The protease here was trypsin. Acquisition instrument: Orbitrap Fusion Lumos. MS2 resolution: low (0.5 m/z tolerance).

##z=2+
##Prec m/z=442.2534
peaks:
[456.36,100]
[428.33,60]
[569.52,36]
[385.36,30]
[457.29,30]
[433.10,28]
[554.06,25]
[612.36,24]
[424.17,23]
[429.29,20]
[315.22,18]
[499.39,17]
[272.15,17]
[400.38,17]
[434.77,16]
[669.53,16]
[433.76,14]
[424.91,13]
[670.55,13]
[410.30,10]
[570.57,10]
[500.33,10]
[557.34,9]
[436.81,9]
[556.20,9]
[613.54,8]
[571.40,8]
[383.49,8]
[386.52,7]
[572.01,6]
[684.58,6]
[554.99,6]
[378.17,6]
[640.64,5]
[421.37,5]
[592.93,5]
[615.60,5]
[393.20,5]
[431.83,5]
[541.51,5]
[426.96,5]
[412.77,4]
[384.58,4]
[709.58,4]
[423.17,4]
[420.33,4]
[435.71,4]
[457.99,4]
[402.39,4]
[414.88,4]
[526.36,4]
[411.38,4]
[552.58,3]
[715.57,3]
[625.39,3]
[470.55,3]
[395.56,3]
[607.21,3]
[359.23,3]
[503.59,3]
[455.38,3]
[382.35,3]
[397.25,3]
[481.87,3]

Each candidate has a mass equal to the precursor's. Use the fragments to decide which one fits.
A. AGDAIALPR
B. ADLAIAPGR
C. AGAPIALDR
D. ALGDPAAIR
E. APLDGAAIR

A

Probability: 0.99
Peak annotations: 272.15 y2+, 385.36 y3+, 456.36 y4+, 569.52 y5+, 315.22 b4+, 428.33 b5+, 499.39 b6+, 612.36 b7+, 410.30 b5-H2O+, 386.52 y3+ iso1, 411.38 b5-H2O+ iso1, 429.29 b5+ iso1, 457.29 y4+ iso1, 570.57 y5+ iso1, 613.54 b7+ iso1